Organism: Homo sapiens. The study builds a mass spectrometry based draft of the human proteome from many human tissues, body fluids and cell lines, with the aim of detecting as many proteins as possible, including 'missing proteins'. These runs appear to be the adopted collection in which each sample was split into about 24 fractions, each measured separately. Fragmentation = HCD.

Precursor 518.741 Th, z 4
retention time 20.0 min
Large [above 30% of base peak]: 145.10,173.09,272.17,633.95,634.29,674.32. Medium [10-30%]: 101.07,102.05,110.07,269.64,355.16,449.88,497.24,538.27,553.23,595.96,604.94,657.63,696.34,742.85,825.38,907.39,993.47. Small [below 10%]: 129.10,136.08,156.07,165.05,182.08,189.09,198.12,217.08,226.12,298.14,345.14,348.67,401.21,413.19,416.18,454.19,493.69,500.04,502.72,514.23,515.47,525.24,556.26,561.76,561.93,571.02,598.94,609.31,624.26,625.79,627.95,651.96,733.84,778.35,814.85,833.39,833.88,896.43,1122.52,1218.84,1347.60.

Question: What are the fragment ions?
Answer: 272.17 (y2 +PR), 401.21 (y3 +E), 538.27 (y4 +H), 269.64 (y4^2), 609.31 (y5 +A), 696.34 (y6 +S), 348.67 (y6^2), 825.38 (y7 +E), 413.19 (y7^2), 993.47 (y9 +PA), 497.24 (y9^2), 1122.52 (y10 +E), 561.76 (y10^2), 625.79 (y11^2 +Q), 674.32 (y12^2 +P), 449.88 (y12^3), 742.85 (y13^2 +H), 561.93 (y15^3 +QA), 604.94 (y16^3 +E), 633.95 (y17^3 +S), 657.63 (y18^3 +A), 173.09 (b2 +TA), 733.84 (y13-H2O^2), 833.39 (y15-H2O^2), 833.88 (y15-NH3^2), 145.10 (a2), 514.23 (parent-H2O^4), 189.09 (int(SE-CO)), 198.12 (int(PQ-CO)), 217.08 (int(SE)), 226.12 (int(PQ)), 298.14 (int(EPA)), 345.14 (int(SEQ)), 355.16 (int(PQE)), 416.18 (int(ASEQ)), 101.07 (imm(Q)), 102.05 (imm(E)), 110.07 (imm(H)), 634.29 (y17^3 iso1)

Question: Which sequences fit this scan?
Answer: TASEQAHPQEPAESAHEPR
Estimated confidence: almost certain
Other possibilities: none close

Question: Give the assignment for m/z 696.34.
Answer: That's y6 at m/z 696.34, in other words the last 6 residues (SAHEPR), charge 1+.

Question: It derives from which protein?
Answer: A-kinase anchor protein 12 (AKAP12, Q02952), residues 351 to 369.

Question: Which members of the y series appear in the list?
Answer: y2, y3, y4, y5, y6, y7, y9, y10, y11, y12, y13, y15, y16, y17 and y18.